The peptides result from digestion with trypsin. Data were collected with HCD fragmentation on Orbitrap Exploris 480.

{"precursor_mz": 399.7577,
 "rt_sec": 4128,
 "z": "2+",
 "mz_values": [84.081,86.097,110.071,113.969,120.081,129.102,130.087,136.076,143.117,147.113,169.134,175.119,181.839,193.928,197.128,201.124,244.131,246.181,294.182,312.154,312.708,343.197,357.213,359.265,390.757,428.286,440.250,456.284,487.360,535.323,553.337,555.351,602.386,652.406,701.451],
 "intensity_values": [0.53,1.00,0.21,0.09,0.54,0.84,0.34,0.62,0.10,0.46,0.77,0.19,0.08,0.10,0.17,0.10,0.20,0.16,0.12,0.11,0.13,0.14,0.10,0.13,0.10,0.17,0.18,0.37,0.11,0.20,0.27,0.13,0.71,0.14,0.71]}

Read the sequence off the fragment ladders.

At charge 2+, a precursor m/z of 399.7577 gives a neutral mass of 797.501 Da.

Series: y; read from: C-terminus; start: water plus a proton (19.018):
y1 147.113: +128.095 = K
y2 246.181: +99.068 = V
y3 359.265: +113.084 = L/I
y4 487.360: +128.095 = K
y5 602.386: +115.026 = D
y6 701.451: +99.065 = V
Mass difference, last y ion to MH+: 97.06 = P

The b series is read from the N-terminus and starts from a proton (1.007):
b2 197.128: +196.121 = a gap (could be P + V, in either order)
b3 312.154: +115.026 = D
b4 440.250: +128.096 = K
b5 553.337: +113.087 = L/I
b6 652.406: +99.069 = V
What remains between the final b ion and the whole peptide (MH+, less water)? 128.09 = K

Match: PVDKLVK, calculated mass 797.501 Da. The steps do not tell L from I, so the letters chosen there are not shown by the ladders.

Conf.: 99%
Ion assignments: immonium L/I = 86.10, y1-H2O = 129.10, a2 = 169.13, y6 = 701.45, y5 = 602.39, immonium K-NH3 = 84.08, y1 = 147.11, internal VDKL = 456.28, y1-NH3 = 130.09, b5 = 553.34, b5-H2O = 535.32, internal DK = 244.13, b4 = 440.25, b2 = 197.13, y2 = 246.18, b6 = 652.41, internal VDK = 343.20, y3 = 359.27, y4 = 487.36, b3 = 312.15, internal DKL = 357.21, prec-H2O++ = 390.76